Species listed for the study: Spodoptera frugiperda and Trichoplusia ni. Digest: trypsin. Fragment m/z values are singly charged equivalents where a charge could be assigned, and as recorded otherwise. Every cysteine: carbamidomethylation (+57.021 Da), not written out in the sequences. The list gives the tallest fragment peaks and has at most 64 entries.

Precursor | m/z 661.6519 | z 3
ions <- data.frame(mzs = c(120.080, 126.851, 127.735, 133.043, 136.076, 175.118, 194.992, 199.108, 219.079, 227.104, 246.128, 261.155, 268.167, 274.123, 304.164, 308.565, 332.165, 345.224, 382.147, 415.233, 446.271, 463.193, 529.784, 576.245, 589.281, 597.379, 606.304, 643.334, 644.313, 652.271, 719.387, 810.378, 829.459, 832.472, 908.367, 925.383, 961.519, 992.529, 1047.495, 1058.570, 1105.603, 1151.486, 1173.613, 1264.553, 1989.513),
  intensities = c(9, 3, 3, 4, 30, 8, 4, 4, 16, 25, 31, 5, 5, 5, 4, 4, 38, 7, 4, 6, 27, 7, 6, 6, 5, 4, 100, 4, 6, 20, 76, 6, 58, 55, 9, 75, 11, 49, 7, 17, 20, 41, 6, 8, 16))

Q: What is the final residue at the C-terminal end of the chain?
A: R (arginine).

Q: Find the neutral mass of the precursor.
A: 1981.934 Da. Working: subtract the proton mass 1.00728 from the m/z, then multiply by 3.

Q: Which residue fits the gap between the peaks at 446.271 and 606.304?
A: That is a gap of 160.033, so it matches cysteine (C) with carbamidomethylation (residue mass 160.031).

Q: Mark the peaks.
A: 175.12 y1 +R; 345.22 y3 +LG; 446.27 y4 +T; 606.30 y5 +C; 719.39 y6 +L; 832.47 y7 +L; 961.52 y8 +E; 1058.57 y9 +P; 529.78 y9^2; 1173.61 y10 +D; 274.12 b2 +CI; 925.38 b8; 463.19 b8^2; 1151.49 b10 +PE; 576.25 b10^2; 1264.55 b11 +L; 589.28 y5-17; 908.37 b8-17; 133.04 a1; 246.13 a2; 199.11 int PE-28; 227.10 int PE

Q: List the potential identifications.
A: CIDNHGLDPELLCTLGR, probability 99%

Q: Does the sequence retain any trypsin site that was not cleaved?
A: Zero missed sites.

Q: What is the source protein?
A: E3 SUMO-protein ligase RanBP2-like (LOC113492734, A0A7E5VD10, Trichoplusia ni), residues 567 to 583.

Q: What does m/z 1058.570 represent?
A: The ion at m/z 1058.570 is y9, corresponding to the last 9 residues (PELLCTLGR), charge 1+.

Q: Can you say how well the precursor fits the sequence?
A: The calculated m/z is 661.6523, so the error is -0.6 ppm.